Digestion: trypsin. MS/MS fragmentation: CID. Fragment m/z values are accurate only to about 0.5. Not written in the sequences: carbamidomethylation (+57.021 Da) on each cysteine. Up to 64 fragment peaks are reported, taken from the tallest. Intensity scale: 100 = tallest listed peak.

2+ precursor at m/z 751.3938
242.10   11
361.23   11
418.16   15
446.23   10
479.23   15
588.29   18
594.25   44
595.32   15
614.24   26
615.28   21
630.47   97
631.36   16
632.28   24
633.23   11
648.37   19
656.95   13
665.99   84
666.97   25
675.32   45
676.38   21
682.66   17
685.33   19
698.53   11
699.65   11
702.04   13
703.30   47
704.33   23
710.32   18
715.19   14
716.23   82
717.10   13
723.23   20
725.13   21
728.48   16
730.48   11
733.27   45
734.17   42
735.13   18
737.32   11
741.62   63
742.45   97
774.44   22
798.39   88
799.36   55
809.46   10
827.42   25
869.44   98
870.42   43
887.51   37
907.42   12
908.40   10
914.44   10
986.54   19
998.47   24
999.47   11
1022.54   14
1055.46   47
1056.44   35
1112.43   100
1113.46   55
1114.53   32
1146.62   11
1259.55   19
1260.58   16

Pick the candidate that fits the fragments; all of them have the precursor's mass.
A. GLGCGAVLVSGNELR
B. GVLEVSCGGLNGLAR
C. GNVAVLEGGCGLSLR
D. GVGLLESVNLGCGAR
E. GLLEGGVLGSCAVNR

The answer is A.

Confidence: very high
Peaks accounted for: y5 588.29, y6 675.32, y6 13C 676.38, b8-H2O 710.32, b8 728.48, parent-H2O^2 742.45, y7 774.44, b9-H2O 809.46, b9 827.42, y8 887.51, b10 914.44, y9 986.54